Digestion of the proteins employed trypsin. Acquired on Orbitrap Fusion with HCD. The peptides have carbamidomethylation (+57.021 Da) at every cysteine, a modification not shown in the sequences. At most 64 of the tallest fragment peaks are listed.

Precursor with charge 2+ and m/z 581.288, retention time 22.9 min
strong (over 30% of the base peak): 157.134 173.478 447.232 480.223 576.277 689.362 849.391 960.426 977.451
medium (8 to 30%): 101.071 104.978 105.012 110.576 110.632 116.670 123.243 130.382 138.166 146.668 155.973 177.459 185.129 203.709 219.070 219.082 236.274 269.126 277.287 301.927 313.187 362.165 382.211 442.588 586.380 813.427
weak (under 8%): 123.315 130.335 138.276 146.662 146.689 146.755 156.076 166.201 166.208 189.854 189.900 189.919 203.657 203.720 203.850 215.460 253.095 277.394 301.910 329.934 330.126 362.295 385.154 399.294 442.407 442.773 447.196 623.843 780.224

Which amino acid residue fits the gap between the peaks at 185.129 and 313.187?
Observed 128.058, residue mass 128.059, matched to glutamine (Q).

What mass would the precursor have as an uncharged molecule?
The m/z less the proton mass (1.00728), all multiplied by 2, is 1160.561 Da.

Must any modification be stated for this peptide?
No, nothing to report.

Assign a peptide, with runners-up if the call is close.
AIQCIESANR - 99%

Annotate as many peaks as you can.
* 101.071 = imm Q
* 157.134 = a2
* 185.129 = b2
* 313.187 = b3
* 447.232 = y4
* 480.223 = y8-H2O(2+)
* 576.277 = y5
* 689.362 = y6
* 849.391 = y7
* 960.426 = y8-NH3
* 977.451 = y8

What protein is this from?
Heterodisulfide reductase, iron-sulfur-binding subunit, putative (DVU_0849, Q72DT0), residues 521 to 530.

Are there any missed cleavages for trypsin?
No.

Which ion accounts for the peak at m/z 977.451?
The ion y8 accounts for m/z 977.451: the last 8 residues (QCIESANR), charge 1+.

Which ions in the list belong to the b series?
b2 and b3.